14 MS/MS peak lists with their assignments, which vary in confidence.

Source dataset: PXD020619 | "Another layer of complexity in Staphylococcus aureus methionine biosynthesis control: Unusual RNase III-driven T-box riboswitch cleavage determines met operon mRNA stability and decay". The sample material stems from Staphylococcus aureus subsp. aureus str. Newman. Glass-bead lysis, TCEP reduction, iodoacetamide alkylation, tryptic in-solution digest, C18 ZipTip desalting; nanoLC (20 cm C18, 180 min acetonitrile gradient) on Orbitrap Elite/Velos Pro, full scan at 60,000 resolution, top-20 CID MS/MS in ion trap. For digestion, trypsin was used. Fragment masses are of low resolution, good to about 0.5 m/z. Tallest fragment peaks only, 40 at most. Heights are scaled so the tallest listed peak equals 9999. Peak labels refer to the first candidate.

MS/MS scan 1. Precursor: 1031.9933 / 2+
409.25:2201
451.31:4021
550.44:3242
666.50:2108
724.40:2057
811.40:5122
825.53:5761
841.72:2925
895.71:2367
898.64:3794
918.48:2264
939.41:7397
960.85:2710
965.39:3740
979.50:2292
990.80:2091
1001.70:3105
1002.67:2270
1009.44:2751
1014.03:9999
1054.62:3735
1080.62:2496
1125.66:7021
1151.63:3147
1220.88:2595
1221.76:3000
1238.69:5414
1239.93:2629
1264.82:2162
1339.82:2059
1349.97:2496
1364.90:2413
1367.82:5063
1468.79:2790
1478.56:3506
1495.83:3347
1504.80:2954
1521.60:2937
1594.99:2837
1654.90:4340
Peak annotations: 409.25 is y3+, 724.40 is y6+, 811.40 is y7+, 939.41 is y8+, 1054.62 is y9+, 1125.66 is y10+, 1238.69 is y11+, 1367.82 is y12+, 1495.83 is y13+, 1594.99 is y14+, 841.72 is y15++, 898.64 is y16++, 825.53 is b8+, 1009.44 is b10+, 1339.82 is b13+, 1468.79 is b14+, 1654.90 is b16+, 451.31 is b5-H2O+, 550.44 is b6-H2O+
Candidate peptides:
1. [+26.0157]-AGINSVQELADKSEADMMK | probable, 85%
2. something else | unlikely, 15%

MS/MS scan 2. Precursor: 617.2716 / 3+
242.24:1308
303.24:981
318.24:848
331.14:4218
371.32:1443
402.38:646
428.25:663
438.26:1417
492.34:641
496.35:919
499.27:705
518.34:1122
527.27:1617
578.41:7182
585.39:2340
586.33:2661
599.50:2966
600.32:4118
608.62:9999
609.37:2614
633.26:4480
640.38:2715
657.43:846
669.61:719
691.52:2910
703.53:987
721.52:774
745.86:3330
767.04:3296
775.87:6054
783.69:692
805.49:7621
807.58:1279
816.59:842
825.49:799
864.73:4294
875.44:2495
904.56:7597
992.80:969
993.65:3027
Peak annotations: 318.24 is y2+, 875.44 is y7+, 438.26 is y7++, 518.34 is y8++, 633.26 is y10++, 775.87 is y13++, 825.49 is y14++, 585.39 is b6+, 767.04 is b14++
Candidate peptides:
1. ISVPGMTEC[+57.0215]PNC[+57.0215]GEYK[+8.0142] | probable, 90%

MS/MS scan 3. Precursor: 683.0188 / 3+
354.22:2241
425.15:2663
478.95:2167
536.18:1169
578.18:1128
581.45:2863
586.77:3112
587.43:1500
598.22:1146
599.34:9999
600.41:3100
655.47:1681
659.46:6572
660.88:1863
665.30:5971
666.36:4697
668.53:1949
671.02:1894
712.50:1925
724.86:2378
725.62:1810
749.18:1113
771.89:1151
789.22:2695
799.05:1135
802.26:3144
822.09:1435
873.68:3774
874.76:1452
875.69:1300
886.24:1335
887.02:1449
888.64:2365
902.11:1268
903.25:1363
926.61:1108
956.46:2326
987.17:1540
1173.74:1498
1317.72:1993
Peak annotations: 599.34 is y5+, 712.50 is y6+, 956.46 is b8+, 478.95 is b8++, 536.18 is b9++, 586.77 is b10++, 668.53 is b11++, 902.11 is y15-H2O++, 1317.72 is b11-H2O+, 659.46 is b11-H2O++
Candidate peptides:
1. ILELME[+57.0215]AVDTYIPTPER | unlikely, 15%
2. [+57.0215]-ILELMEAVDTYIPTPER | unlikely, 10%
3. something else | likely, 75%
The peaks do not settle the modification site.

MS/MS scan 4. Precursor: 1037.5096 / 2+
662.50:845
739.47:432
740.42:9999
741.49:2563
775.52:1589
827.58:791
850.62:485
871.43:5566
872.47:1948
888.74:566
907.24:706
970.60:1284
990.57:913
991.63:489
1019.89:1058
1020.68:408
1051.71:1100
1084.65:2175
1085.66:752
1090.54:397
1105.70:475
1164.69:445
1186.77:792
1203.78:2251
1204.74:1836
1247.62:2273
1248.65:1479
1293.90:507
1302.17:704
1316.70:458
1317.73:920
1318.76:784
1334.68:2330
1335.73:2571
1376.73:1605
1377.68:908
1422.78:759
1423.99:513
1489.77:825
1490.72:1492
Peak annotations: 740.42 is y7+, 871.43 is y8+, 970.60 is y9+, 1084.65 is y10+, 1247.62 is y11+, 1376.73 is y12+, 1489.77 is y13+, 827.58 is b7+, 990.57 is b8+, 1203.78 is b10+, 1334.68 is b11+, 1186.77 is b10-NH3+, 1316.70 is b11-H2O+, 1317.73 is b11-NH3+, 741.49 is y7+ 13C, 872.47 is y8+ 13C, 991.63 is b8+ 13C, 1085.66 is y10+ 13C, 1204.74 is b10+ 13C, 1248.65 is y11+ 13C, 1318.76 is b11-NH3+ 13C, 1377.68 is y12+ 13C
Candidate peptides:
1. IWDGLLEYNVMPC[+57.0215]GLGAR[+10.0083] | probable, 90%

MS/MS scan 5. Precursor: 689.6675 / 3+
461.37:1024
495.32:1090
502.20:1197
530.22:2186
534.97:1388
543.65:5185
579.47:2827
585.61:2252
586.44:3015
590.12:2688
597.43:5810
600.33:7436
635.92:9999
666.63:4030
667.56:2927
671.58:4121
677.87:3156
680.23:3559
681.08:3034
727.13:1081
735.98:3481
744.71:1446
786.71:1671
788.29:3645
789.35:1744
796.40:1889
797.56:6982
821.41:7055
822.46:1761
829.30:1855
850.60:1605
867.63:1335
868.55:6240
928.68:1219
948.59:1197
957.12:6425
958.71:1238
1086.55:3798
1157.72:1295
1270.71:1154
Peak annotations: 597.43 is y5+, 797.56 is y7+, 868.55 is y8+, 829.30 is b7+, 1086.55 is b9+, 543.65 is b9++, 600.33 is b10++, 1270.71 is b11+, 635.92 is b11++, 735.98 is b13++, 850.60 is b15++, 957.12 is b17++, 579.47 is y5-H2O+, 534.97 is b9-H2O++, 727.13 is b13-H2O++
Candidate peptides:
1. DTSK[+8.0142]EEMQEIALSNDNVK[+8.0142] | probable, 90%

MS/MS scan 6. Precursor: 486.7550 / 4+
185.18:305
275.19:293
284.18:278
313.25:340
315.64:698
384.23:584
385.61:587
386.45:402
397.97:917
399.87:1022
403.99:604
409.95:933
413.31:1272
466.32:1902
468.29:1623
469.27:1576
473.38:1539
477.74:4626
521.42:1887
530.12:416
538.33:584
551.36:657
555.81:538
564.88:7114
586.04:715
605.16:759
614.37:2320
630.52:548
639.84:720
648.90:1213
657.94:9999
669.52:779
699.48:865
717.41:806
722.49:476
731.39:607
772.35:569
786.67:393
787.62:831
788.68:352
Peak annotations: 284.18 is y2+, 413.31 is y6++, 521.42 is y8++, 564.88 is y9++, 614.37 is y10++, 409.95 is y10+++, 657.94 is y11++, 731.39 is y12++, 384.23 is b4+, 630.52 is b6+, 717.41 is b7+, 648.90 is y11-H2O++, 466.32 is b5-NH3+, 399.87 is b8-H2O++, 551.36 is b11-H2O++
Candidate peptides:
1. LGVNVFSVSTDTH[+57.0215]FVHK | likely, 65%
2. something else | unlikely, 35%

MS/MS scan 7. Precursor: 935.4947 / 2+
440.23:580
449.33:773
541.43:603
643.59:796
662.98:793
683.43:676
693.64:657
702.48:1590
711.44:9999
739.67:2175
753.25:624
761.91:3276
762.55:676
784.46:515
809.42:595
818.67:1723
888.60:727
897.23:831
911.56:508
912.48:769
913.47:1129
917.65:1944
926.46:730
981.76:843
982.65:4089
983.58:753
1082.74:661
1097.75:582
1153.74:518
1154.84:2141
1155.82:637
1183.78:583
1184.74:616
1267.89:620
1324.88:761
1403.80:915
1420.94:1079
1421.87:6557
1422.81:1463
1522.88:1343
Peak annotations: 739.67 is y6+, 911.56 is y8+, 982.65 is y9+, 1097.75 is y10+, 1154.84 is y11+, 1267.89 is y12+, 1324.88 is y13+, 662.98 is y13++, 1421.87 is y14+, 711.44 is y14++, 1522.88 is y15+, 761.91 is y15++, 818.67 is y16++, 449.33 is b4+, 888.60 is b9+, 1403.80 is y14-H2O+, 702.48 is y14-H2O++, 983.58 is y9+ 13C, 1155.82 is y11+ 13C, 1422.81 is y14+ 13C
Candidate peptides:
1. AYITPGLGDAGDR[+10.0083]LFGTK[+8.0142] | confident, 99%

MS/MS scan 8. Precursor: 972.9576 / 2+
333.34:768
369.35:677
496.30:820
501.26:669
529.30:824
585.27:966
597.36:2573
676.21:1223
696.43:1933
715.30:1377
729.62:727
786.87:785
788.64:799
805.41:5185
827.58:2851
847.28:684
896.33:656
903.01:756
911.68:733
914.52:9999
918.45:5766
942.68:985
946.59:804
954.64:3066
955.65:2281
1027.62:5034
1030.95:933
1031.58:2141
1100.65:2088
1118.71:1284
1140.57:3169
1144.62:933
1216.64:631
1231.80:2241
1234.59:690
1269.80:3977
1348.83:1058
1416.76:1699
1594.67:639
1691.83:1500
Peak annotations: 333.34 is y3+, 496.30 is y4+, 597.36 is y5+, 696.43 is y6+, 827.58 is y7+, 914.52 is y8+, 1027.62 is y9+, 1140.57 is y10+, 1269.80 is y11+, 1416.76 is y12+, 1691.83 is y14+, 369.35 is b3+, 529.30 is b4+, 676.21 is b5+, 805.41 is b6+, 918.45 is b7+, 1031.58 is b8+, 1118.71 is b9+, 1348.83 is b11+, 1100.65 is b9-H2O+, 1594.67 is b13-H2O+, 501.26 is a4+
Candidate peptides:
1. [+26.0157]-INDC[+57.0215]FELLSMVTYADK | probable, 90%

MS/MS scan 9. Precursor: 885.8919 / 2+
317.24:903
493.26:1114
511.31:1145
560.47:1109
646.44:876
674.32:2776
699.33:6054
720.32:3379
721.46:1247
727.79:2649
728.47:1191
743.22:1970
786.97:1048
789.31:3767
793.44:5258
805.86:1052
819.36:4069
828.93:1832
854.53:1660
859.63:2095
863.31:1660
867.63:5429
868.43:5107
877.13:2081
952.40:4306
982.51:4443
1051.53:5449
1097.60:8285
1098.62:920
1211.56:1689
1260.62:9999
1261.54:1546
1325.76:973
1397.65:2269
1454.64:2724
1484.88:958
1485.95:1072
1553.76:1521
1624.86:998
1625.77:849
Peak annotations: -
Candidate peptides: no confident match

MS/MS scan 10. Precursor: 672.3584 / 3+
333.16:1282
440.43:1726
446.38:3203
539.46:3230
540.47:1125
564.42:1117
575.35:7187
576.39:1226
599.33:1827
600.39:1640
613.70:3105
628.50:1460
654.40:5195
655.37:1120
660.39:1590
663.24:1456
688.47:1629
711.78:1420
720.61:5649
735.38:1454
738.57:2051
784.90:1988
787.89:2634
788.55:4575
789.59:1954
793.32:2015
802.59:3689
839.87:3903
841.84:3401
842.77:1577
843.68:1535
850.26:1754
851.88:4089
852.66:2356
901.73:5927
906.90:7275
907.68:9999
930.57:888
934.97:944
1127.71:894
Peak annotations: 333.16 is y3+, 446.38 is y4+, 575.35 is y5+, 688.47 is y12++, 788.55 is y14++, 440.43 is b4+, 539.46 is b5+, 1127.71 is b10+, 564.42 is b10++, 613.70 is b11++, 841.84 is b15++, 540.47 is b5+ 13C, 576.39 is y5+ 13C
Candidate peptides:
1. KVLVVTENEDVN[+0.9840]VELSAR | unlikely, 35%
2. something else | likely, 65%

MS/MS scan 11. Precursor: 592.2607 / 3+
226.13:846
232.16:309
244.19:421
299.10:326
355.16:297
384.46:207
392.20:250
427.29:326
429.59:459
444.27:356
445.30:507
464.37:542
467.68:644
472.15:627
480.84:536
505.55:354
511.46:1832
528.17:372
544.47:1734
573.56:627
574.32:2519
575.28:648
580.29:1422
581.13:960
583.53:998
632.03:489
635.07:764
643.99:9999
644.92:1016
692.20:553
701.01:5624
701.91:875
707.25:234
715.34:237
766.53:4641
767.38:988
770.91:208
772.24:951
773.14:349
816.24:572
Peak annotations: 232.16 is y2+, 480.84 is y9++, 643.99 is y12++, 701.01 is y13++, 766.53 is y14++, 511.46 is y14+++, 544.47 is y15+++, 244.19 is b3+, 772.24 is b15++, 226.13 is b3-H2O+
Candidate peptides:
1. GSVMNPNDHPH[+57.0215]GGGEGR | unlikely, 25%
2. GSVMNPNDH[+57.0215]PHGGGEGR | unlikely, 10%
3. something else | likely, 65%
The peaks do not settle the modification site.

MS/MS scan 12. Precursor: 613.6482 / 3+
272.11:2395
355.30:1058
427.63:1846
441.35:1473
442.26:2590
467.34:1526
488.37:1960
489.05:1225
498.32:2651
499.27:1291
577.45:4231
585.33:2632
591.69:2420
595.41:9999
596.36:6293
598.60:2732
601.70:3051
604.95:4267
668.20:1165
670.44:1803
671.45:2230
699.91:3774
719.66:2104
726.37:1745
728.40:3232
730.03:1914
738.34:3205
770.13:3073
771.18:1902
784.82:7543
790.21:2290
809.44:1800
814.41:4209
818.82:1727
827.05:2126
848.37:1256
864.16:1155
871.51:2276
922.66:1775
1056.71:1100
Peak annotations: 272.11 is y2+, 1056.71 is y9+, 671.45 is y12++, 699.91 is y13++, 441.35 is b5+, 498.32 is b6+, 726.37 is b8+, 784.82 is b16++, 818.82 is b17-H2O++ or y16-H2O++
Candidate peptides:
1. LANAAGLDGVVC[+57.0215]SPLESR[+10.0083] | possible, 45%
2. something else | possible, 55%

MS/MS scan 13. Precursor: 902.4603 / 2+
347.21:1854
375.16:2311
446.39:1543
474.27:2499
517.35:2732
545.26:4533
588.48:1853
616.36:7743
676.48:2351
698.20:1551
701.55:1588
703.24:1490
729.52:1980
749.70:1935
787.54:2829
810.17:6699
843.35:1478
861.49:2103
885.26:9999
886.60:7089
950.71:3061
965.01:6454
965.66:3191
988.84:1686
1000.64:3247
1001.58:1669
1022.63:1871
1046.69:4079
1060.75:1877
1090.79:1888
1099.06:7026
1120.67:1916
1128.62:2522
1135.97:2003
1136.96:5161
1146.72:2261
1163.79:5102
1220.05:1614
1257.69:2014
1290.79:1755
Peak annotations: -
Candidate peptides: unknown

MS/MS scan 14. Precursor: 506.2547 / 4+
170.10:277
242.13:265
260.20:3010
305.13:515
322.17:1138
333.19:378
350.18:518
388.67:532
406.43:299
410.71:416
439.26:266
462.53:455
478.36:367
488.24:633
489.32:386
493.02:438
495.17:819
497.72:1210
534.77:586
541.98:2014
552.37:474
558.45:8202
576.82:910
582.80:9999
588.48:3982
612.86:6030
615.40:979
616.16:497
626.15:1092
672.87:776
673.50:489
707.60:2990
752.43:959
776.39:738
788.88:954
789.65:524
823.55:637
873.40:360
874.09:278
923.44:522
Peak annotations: 260.20 is y2+, 406.43 is y6++, 541.98 is y9++, 615.40 is y10++, 672.87 is y11++, 558.45 is y14+++, 612.86 is y15+++, 350.18 is b2+, 588.48 is b14+++, 626.15 is b15+++, 242.13 is y2-H2O+, 776.39 is b6-NH3+, 923.44 is b7-NH3+, 322.17 is a2+
Candidate peptides:
1. WYAEKDFASLLH[+57.0215]EDLK | possible, 55%
2. WYAEKDFASLLHE[+57.0215]DLK | unlikely, 10%
3. WYAEKDFASLLHED[+57.0215]LK | unlikely, 5%
4. something else | unlikely, 30%
The peaks do not settle the modification site.